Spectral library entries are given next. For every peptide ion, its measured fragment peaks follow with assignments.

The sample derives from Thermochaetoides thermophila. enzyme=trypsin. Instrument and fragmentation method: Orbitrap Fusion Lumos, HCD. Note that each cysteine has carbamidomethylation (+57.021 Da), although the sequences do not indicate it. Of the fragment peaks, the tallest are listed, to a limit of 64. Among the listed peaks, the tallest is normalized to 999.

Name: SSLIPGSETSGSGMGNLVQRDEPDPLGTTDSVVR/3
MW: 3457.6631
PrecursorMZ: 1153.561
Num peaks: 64
199.1801 41
242.1131 37 int. PGS
257.1612 14 y_2-NH3
270.1446 585 b_3-H2O
288.1552 361 b_3
353.1448 21
371.1566 39 int. PGSE
373.2450 59 a_4
401.2391 54 b_4
454.1941 23
460.2874 179 y_4
472.2033 23 int. PGSET
559.2365 13 int. PGSETS
628.8285 13 y_12(2+)
741.3167 16
834.4320 40 y_8
837.8825 19
893.4478 25
902.4055 23
999.4353 14
1007.9395 64
1008.1456 19
1008.8137 16
1014.1381 14
1014.4796 49
1020.1503 137
1020.4852 399
1026.5583 20 y_10-H2O
1044.5685 619 y_10
1058.1790 39
1063.5253 14
1084.5508 35 y_20(2+)
1132.4772 25
1150.5670 23
1178.5856 32 y_22(2+)
1179.0826 64 y_22(2+) iso1
1222.0955 16 y_23(2+)
1222.5983 31 y_23(2+) iso1
1245.4467 19
1250.6060 45 y_24(2+)
1251.1094 90 y_24(2+) iso1
1256.6488 62 y_12
1294.1237 45 y_25(2+)
1294.6257 121 y_25(2+) iso1
1344.6475 52 y_26(2+)
1345.1488 116 y_26(2+) iso1
1346.1333 17
1385.6877 43 y_13
1409.1743 16 y_27(2+)
1409.6676 38 y_27(2+) iso1
1452.6781 20 y_28(2+)
1453.1893 39 y_28(2+) iso1
1481.1946 43 y_29(2+)
1512.2124 25
1520.7179 27 y_30-H2O(2+)
1521.2172 86 y_30-NH3(2+)
1529.7235 298 y_30(2+)
1530.2239 999 y_30(2+) iso1
1586.7638 26
1644.7455 17
1673.7555 31
1802.7997 22
1918.8412 14
1996.8606 14
Confidence: near certain

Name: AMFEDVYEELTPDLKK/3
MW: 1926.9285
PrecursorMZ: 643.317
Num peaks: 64
187.1072 121 int. DV-CO
197.1278 63 int. LT-H2O
203.0843 451 b_2
213.0861 87 int. PD
215.1018 53 int. DV
215.1378 42 int. LT
242.1856 83 int. LK
245.0760 111 int. ED
249.1226 296 int. FE-CO
251.1205 90 int. MF-CO
259.0916 55 int. EE
265.1176 51 int. YE-CO
275.2072 146 y_2
277.1177 361 int. FE
279.1160 50 int. MF
293.1124 141 int. YE
300.6888 90 y_5(2+)
305.1316 45
326.1347 51 int. EDV-H2O
326.1703 287 int. PDL
344.1446 115 int. EDV
350.1525 50 b_3
378.1658 65 int. DVY
388.2914 222 y_3
392.1448 743 int. FED
422.1548 125 int. YEE
427.2171 44 int. LTPD
439.2546 53
440.2576 137
454.2650 157 int. PDLK
456.2180 42
463.2178 195
491.2128 163 int. FEDV
507.2070 68 int. EDVY
555.2065 42
582.3613 41 y_5-H2O
600.3706 999 y_5
618.3288 107 y_10(2+)
626.3229 64
636.2471 50
654.2744 55
667.8632 60 y_11(2+)
693.2899 64 b_6
701.4182 613 y_6
716.8719 49
725.3766 172 y_12(2+)
765.2951 41
780.8927 77 y_13-H2O(2+)
783.3207 48
789.8974 132 y_13(2+)
814.5015 393 y_7
863.4316 564 y_14(2+)
912.3628 61
925.5315 82 y_8-H2O
943.5448 459 y_8
1025.4413 41
1054.5737 86 y_9-H2O
1072.5867 557 y_9
1114.4351 45 b_9
1126.4961 67
1217.6378 75 y_10-H2O
1235.6500 786 y_10
1334.7167 88 y_11
1449.7429 141 y_12
Confidence: near certain

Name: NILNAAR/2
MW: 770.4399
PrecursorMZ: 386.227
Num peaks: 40
183.1126 158
186.0873 19 int. NA
199.1805 22
200.1392 867 a_2
201.1236 11
211.1078 13 b_2-NH3
228.1342 165 b_2
229.1294 50 y_2-NH3
237.1593 13
246.1559 32 y_2
257.1243 21 int. NAA
272.1658 23
279.1703 12
282.1812 16
299.1715 60 int. LNA
300.1668 41 y_3-NH3
307.1650 27
317.1932 61 y_3
323.2068 11 b_3-H2O
325.1871 11
334.1982 21
341.2180 22 b_3
351.2020 11
369.2011 10
397.1825 12
414.2094 69 y_4-NH3
422.2401 12
431.2358 293 y_4
442.2043 23
446.2718 23
485.2465 20
509.2787 11
510.2688 16
527.2936 52 y_5-NH3
543.3242 60
544.3198 999 y_5
554.3017 11
555.2889 11
657.4031 28 y_6
667.3878 286
Confidence: near certain